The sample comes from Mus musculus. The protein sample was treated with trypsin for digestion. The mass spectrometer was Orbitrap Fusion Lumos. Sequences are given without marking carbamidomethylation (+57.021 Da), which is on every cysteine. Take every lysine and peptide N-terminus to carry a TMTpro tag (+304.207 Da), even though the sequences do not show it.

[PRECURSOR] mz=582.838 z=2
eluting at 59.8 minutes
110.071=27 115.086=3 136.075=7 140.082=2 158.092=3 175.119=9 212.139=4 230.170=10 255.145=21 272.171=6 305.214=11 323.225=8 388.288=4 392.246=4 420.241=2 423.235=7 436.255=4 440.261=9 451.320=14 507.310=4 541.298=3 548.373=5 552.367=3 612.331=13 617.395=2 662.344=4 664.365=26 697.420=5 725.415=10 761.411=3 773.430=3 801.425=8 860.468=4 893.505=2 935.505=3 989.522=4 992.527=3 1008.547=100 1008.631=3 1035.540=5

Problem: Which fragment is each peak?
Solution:
| m/z | ion |
|---|---|
| 175.119 | y1+ |
| 272.171 | y2+ |
| 440.261 | y4+ |
| 773.430 | y7+ |
| 392.246 | b1+ |
| 612.331 | b3+ |
| 725.415 | b4+ |
| 893.505 | b6+ |
| 158.092 | y1-NH3+ |
| 255.145 | y2-NH3+ |
| 423.235 | y4-NH3+ |
| 697.420 | a4+ |
| 136.075 | immonium Y |
| 305.214 | whole tag |

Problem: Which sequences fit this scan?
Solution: SYGIPAPR [very strong]

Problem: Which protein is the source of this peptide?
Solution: ATPase family gene 2 protein homolog A (Afg2a, Q3UMC0), residues 381 to 388.

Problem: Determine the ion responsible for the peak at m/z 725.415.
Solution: The ion b4+ gives the peak at m/z 725.415; it corresponds to the first 4 residues (SYGI), charge 1+.

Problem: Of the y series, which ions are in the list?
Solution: y1, y2, y4 and y7.